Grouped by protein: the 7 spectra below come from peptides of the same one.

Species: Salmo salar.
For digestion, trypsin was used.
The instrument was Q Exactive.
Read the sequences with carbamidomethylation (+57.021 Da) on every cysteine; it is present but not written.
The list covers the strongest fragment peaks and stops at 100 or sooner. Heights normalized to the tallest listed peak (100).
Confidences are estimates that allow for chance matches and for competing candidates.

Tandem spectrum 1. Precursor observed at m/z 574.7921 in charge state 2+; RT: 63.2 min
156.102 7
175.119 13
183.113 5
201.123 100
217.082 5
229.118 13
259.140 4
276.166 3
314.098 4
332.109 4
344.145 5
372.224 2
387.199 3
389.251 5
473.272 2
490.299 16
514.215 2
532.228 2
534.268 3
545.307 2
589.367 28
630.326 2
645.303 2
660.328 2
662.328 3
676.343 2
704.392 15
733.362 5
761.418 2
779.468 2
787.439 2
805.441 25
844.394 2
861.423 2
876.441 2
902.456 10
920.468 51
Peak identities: 175.12: y1+, 276.17: y2+, 389.25: y3+, 490.30: y4+, 589.37: y5+, 704.39: y6+, 805.44: y7+, 920.47: y8+, 229.12: b2+, 344.15: b3+, 259.14: y2-NH3+, 372.22: y3-NH3+, 473.27: y4-NH3+, 902.46: y8-H2O+, 201.12: a2+, 217.08: internal-DT, 314.10: internal-DTD-H2O, 332.11: internal-DTD
Likeliest peptide: DIDTDVTLTR
Reliability: 99%

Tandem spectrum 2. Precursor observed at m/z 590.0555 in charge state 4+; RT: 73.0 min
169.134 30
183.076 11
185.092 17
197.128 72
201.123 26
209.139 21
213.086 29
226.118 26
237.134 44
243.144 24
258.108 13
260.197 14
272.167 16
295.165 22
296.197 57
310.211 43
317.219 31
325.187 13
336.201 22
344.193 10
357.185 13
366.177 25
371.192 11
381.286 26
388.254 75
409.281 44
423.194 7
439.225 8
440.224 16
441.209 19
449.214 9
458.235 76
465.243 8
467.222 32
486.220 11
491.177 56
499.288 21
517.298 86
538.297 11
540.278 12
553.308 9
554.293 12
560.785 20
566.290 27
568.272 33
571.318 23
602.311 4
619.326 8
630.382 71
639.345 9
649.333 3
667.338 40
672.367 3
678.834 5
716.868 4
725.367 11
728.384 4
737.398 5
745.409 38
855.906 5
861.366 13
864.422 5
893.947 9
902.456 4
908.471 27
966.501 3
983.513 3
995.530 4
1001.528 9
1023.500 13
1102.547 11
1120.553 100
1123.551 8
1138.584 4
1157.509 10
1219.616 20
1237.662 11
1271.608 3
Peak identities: 260.20: y2+, 317.22: y3+, 388.25: y4+, 517.30: y5+, 630.38: y6+, 745.41: y7+, 908.47: y8+, 1023.50: y9+, 1120.55: y10+, 560.79: y10++, 1219.62: y11+, 678.83: y12++, 728.38: y13++, 893.95: y16++, 243.14: b2+, 357.19: b3+, 458.24: b4+, 571.32: b5+, 672.37: b6+, 902.46: b8+, 1001.53: b9+, 1138.58: b10+, 1237.66: b11+, 619.33: b11++, 725.37: b13++, 864.42: b15++, 499.29: y5-H2O+, 1102.55: y10-H2O+, 226.12: b2-NH3+, 440.22: b4-H2O+, 441.21: b4-NH3+, 553.31: b5-H2O+, 554.29: b5-NH3+, 983.51: b9-H2O+, 855.91: b15-NH3++, 169.13: internal-VP-CO, 185.09: internal-PD-CO, 197.13: internal-VP, 209.14: internal-VH-CO, 213.09: internal-PD, 237.13: internal-VH, 258.11: internal-EAG, 336.20: internal-VHV, 344.19: internal-KNT, 366.18: internal-EVH, 371.19: internal-IEAG, 449.21: internal-HVPD, 465.24: internal-EVHV, 467.22: internal-TEVH, 491.18: internal-PDYD
Likeliest peptide: NKNTLTTEVHVPDYDIEAGIK
Reliability: 99%

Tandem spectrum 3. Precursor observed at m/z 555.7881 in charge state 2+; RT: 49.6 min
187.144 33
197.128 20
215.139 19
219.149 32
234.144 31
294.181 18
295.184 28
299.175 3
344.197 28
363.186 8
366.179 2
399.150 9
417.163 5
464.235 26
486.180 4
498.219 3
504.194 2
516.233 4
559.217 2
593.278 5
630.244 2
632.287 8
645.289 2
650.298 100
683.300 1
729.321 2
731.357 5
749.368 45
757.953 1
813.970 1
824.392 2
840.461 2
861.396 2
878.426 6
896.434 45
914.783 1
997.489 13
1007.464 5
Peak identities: 234.14: y2+, 363.19: y3+, 464.24: y4+, 593.28: y5+, 650.30: y6+, 749.37: y7+, 896.43: y8+, 997.49: y9+, 215.14: b2+, 632.29: y6-H2O+, 731.36: y7-H2O+, 366.18: y7-H2O++, 878.43: y8-H2O+, 197.13: b2-H2O+, 344.20: b3-H2O+, 187.14: a2+, 417.16: internal-GETE
Likeliest peptide: LTFVGETESK
Reliability: 99%

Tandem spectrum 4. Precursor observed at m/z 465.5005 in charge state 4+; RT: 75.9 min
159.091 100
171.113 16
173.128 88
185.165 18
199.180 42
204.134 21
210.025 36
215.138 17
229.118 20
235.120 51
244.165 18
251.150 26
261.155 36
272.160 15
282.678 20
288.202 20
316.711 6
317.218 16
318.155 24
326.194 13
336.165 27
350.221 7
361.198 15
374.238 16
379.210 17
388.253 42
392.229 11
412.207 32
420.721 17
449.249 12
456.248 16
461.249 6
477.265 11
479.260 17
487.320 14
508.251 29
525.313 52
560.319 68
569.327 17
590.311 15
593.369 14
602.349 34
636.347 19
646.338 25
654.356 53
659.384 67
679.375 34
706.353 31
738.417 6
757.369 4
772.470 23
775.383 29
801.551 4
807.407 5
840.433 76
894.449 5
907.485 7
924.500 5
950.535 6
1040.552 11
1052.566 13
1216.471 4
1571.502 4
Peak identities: 317.22: y3+, 388.25: y4+, 525.31: y5+, 654.36: y6+, 840.43: y7+, 420.72: y7++, 477.27: y8++, 1040.55: y9+, 336.17: b3+, 449.25: b4+, 706.35: b6+, 636.35: y6-H2O+, 412.21: y7-NH3++, 318.16: b3-H2O+, 171.11: a2+, 379.21: internal-HIQ, 508.25: internal-HIQE, 159.09: imm(W)
Likeliest peptide: TPHIQELSLWEHAGLK
Reliability: 99%
Probably co-isolated: SAIVGLWGK (2+), giving 204.13: y2+, 272.16: b3+, 560.32: y5+, 659.38: y6+, 772.47: y7+

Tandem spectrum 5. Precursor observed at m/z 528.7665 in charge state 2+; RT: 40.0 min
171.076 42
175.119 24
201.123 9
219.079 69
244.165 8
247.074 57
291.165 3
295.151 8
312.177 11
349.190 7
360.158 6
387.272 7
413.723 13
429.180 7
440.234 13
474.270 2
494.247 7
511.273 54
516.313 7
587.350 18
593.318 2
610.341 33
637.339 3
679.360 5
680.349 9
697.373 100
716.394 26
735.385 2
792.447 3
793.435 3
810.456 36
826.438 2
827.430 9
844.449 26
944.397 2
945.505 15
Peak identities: 175.12: y1+, 312.18: y2+, 440.23: y3+, 511.27: y4+, 610.34: y5+, 697.37: y6+, 349.19: y6++, 810.46: y7+, 247.07: b2+, 360.16: b3+, 295.15: y2-NH3+, 494.25: y4-NH3+, 593.32: y5-NH3+, 679.36: y6-H2O+, 680.35: y6-NH3+, 792.45: y7-H2O+, 793.44: y7-NH3+, 429.18: b4-H2O+, 219.08: a2+, 201.12: internal-LS
Likeliest peptide: DMLSVAQHR
Reliability: 99%

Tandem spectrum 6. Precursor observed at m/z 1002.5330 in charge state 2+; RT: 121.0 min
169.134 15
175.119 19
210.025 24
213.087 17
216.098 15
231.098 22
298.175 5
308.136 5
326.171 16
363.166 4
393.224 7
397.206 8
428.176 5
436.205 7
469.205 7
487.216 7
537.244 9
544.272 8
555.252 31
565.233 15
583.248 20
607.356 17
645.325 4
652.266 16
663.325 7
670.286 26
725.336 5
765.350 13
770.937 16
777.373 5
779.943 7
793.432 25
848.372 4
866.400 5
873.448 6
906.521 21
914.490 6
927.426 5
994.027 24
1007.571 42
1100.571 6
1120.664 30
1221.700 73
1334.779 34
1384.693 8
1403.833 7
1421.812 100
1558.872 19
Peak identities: 175.12: y1+, 393.22: y3+, 607.36: y5+, 793.43: y6+, 906.52: y7+, 1007.57: y8+, 1120.66: y9+, 1221.70: y10+, 1334.78: y11+, 1421.81: y12+, 1558.87: y13+, 779.94: y13++, 231.10: b2+, 583.25: b5+, 670.29: b6+, 770.94: y13-H2O++, 213.09: b2-H2O+, 428.18: b4-H2O+, 565.23: b5-H2O+, 652.27: b6-H2O+, 765.35: b7-H2O+, 866.40: b8-H2O+, 555.25: a5+, 994.03: prec-NH3++, 216.10: internal-NT
Likeliest peptide: TENTHSLTLTLWTLAFR
Reliability: 99%

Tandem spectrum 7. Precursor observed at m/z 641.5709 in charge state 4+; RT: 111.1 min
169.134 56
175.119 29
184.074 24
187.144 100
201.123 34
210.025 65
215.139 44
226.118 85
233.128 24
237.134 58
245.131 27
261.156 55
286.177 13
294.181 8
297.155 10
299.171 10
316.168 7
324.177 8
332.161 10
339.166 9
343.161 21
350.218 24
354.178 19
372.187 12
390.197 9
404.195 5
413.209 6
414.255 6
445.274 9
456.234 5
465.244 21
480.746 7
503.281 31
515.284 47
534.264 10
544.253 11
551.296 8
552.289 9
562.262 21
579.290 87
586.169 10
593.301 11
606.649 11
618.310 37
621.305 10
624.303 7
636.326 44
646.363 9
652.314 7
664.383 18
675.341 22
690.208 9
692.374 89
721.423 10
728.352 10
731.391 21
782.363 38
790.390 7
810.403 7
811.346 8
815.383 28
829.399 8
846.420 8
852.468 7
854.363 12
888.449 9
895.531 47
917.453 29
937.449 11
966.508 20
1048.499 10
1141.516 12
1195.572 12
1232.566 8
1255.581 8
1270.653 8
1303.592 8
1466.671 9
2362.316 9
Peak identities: 261.16: y2+, 390.20: y3+, 503.28: y4+, 618.31: y5+, 731.39: y6+, 846.42: y7+, 917.45: y8+, 1048.50: y9+, 1195.57: y10+, 237.13: b2+, 350.22: b3+, 465.24: b4+, 233.13: b4++, 579.29: b5+, 692.37: b6+, 372.19: y3-H2O+, 829.40: y7-NH3+, 562.26: b5-NH3+, 675.34: b6-NH3+, 551.30: a5+, 343.16: internal-LDN, 354.18: internal-PQQ
Likeliest peptide: VHLDNLPQQVSHFMADIDLENK
Reliability: 99%

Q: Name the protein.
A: Apolipoprotein B-100 (apoba, A0A1S3SQ44).